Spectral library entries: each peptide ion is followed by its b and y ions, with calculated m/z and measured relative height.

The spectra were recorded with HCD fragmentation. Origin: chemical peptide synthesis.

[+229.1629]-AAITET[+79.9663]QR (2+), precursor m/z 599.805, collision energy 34
<peaks>
175.119,100 "y1+"
301.207,27 "b1+"
303.178,86 "y2+"
372.244,27 "b2+"
485.328,42 "b3+"
586.376,24 "b4+"
715.419,53 "b5+"
</peaks>

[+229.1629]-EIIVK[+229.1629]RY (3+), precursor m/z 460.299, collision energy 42
<peaks>
182.081,3 "y1+"
338.182,5 "y2+"
359.213,85 "b1+"
397.758,2 "y4++"
472.297,100 "b2+"
510.842,14 "y6++"
521.357,25 "b5++"
585.381,56 "b3+"
684.449,18 "b4+"
695.440,2 "y3+"
794.509,3 "y4+"
907.593,6 "y5+"
1020.677,2 "y6+"
</peaks>

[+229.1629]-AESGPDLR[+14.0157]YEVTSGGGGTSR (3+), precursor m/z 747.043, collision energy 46
<peaks>
175.119,100 "y1+"
262.151,22 "y2+"
301.207,72 "b1+"
363.199,3 "y3+"
420.220,7 "y4+"
430.250,77 "b2+"
477.242,8 "y5+"
517.282,34 "b3+"
534.263,10 "y6+"
574.303,54 "b4+"
591.284,23 "y7+"
671.356,6 "b5+"
678.317,27 "y8+"
681.349,6 "b10++"
727.373,13 "y14++"
779.364,29 "y9+"
786.383,92 "b6+"
878.433,20 "y10+"
899.467,10 "b7+"
905.440,2 "y18++"
989.489,7 "b18++"
1007.475,14 "y11+"
1170.539,16 "y12+"
</peaks>